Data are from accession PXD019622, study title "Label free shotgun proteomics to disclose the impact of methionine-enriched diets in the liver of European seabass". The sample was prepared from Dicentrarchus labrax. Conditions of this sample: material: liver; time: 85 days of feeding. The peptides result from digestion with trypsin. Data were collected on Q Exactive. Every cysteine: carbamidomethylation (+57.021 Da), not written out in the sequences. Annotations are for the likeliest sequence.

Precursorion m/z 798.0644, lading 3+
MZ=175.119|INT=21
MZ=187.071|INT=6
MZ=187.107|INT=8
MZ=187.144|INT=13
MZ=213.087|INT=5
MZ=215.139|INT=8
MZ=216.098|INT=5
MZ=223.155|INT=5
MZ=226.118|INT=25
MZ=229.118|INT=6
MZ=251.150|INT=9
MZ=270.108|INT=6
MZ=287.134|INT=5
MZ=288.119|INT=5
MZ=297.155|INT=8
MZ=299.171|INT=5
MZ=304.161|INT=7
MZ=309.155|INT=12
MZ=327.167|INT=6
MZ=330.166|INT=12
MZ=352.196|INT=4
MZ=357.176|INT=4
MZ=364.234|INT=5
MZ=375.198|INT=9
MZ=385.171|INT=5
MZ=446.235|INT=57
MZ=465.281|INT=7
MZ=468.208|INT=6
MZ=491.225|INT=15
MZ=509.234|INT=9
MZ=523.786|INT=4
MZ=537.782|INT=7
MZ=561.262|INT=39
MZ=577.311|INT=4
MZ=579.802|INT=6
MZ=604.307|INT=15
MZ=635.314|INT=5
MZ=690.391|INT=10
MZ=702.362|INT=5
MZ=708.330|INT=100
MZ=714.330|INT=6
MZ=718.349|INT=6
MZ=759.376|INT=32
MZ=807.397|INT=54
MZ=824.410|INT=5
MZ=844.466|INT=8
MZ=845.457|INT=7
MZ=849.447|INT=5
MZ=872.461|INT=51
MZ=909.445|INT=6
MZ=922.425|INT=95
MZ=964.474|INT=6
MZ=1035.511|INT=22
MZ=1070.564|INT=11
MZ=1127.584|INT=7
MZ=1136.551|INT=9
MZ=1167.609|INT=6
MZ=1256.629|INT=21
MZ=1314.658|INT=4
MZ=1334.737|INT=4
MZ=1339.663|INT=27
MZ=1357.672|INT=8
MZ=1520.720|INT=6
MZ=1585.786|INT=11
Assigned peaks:
175.119,y1 +R
304.161,y2 +E
375.198,y3 +A
446.235,y4 +A
561.262,y5 +D
708.330,y6 +F
807.397,y7 +V
922.425,y8 +D
1035.511,y9 +L
1136.551,y10 +T
1520.720,y14
509.234,b5
759.376,b7 +IH
872.461,b8 +L
1070.564,b10 +PT
1127.584,b11 +G
1256.629,b12 +E
1357.672,b13 +T
1585.786,b15 +LD
287.134,y2-NH3
491.225,b5-H2O
604.307,b6-H2O
1339.663,b13-H2O
844.466,a8
187.071,internal-GE
187.144,internal-TI-CO
215.139,internal-TI
223.155,internal-IH-CO
226.118,internal-PQ
229.118,internal-LD
251.150,internal-IH
270.108,internal-TGE-H2O
288.119,internal-TGE
297.155,internal-APQ
309.155,internal-PQT-H2O
327.167,internal-PQT
330.166,internal-TLD
352.196,internal-TIH
364.234,internal-IHL
385.171,internal-PTGE
465.281,internal-TIHL
577.311,internal-PQTIH
690.391,internal-PQTIHL
Potential peptides:
1) [Gln->pyro-Glu]-QAPQTIHLPTGETLDVFDAAER, 99%
Modifications: cyclisation to pyroglutamate on the N-terminus
Elemental formula: C105H162N28O36
Monoisotopic mass: 2391.1707 Da
Mass error: +0.3 ppm
Matched intensity: 87%
Backbone bonds with an ion: 15 of 21
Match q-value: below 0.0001